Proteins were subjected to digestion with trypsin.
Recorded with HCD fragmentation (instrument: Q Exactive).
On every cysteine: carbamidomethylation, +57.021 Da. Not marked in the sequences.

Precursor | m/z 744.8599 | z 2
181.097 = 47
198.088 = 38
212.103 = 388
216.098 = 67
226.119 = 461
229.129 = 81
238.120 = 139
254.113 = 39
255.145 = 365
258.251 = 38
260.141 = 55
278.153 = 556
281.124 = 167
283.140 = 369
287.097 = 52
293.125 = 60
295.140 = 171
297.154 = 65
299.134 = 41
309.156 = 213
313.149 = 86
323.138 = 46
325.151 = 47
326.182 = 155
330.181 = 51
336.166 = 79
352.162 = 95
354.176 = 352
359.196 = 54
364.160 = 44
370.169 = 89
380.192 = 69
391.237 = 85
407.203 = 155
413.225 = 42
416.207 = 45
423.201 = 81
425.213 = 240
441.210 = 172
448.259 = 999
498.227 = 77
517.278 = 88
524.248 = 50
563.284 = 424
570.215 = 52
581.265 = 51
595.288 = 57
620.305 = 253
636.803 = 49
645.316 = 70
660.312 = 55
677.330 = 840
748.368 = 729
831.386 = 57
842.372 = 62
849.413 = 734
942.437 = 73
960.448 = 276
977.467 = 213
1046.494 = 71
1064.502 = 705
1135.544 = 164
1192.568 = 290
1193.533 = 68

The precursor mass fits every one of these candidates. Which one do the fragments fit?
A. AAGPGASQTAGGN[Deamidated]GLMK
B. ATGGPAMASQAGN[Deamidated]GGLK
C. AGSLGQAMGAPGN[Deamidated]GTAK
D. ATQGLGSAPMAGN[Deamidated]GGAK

Candidate A, AAGPGASQTAGGN[Deamidated]GLMK. Matches (b and y ions) = 16 for A, 0 for B, 2 for C and 0 for D.

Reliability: secure, 98%
Peak assignments:
198.088	SQ-H2O internal
212.103	GPG internal
216.098	SQ internal
226.119	AGP internal
260.141	y2-H2O
278.153	y2
283.140	AGPG internal
287.097	GGN[Deamidated]G internal
297.154	b4
313.149	PGAS internal
326.182	a5
336.166	b5-H2O
354.176	b5
391.237	y3
407.203	b6-H2O
416.207	y9-H2O^2
425.213	b6
441.210	PGASQ internal
448.259	y4
524.248	y11-NH3^2
563.284	y5
620.305	y6
636.803	y14-NH3^2
645.316	y14^2
677.330	y7
748.368	y8
849.413	y9
960.448	y10-NH3
977.467	y10
1046.494	y11-H2O
1064.502	y11
1135.544	y12
1192.568	y13